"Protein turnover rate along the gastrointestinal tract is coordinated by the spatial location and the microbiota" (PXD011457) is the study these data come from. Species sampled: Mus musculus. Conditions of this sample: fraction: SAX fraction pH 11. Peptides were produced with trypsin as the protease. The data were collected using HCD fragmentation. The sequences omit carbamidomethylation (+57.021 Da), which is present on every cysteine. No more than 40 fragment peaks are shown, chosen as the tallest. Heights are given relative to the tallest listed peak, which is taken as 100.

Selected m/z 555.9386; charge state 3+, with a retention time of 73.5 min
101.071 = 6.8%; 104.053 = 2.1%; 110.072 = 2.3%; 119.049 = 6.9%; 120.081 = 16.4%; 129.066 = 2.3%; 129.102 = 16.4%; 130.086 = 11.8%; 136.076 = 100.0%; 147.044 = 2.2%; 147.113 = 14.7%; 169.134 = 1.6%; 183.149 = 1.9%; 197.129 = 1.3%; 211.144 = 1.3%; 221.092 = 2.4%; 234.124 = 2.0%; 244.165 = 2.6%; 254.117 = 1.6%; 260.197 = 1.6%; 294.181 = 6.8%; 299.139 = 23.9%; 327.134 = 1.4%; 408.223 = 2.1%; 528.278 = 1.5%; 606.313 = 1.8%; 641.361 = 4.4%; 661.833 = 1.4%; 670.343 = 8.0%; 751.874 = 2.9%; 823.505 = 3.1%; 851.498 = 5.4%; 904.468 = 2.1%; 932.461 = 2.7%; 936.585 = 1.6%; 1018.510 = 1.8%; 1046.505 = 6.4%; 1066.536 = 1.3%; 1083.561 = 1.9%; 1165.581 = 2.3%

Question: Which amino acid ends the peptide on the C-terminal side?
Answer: The residue is lysine (K).

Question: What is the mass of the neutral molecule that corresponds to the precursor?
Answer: It comes to 1664.794 Da, via (m/z − 1.00728) × 3.

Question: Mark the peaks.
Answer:
147.113 → y1
294.181 → y2
408.223 → y3
1083.561 → y9
606.313 → y10++
670.343 → y12++
751.874 → y13++
327.134 → b2
129.102 → y1-H2O
130.086 → y1-NH3
1066.536 → y9-NH3
661.833 → y12-NH3++
299.139 → a2
129.066 → internal GA
221.092 → internal YG
101.071 → imm Q
104.053 → imm M
120.081 → imm F
136.076 → imm Y

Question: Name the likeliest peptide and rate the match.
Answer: YYGAQTVRSTMNFK
Posterior probability: 0.99

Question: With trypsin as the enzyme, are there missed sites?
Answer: 1, after R8.

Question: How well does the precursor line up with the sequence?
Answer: Calculation gives m/z 555.9400, hence an error of -2.5 ppm.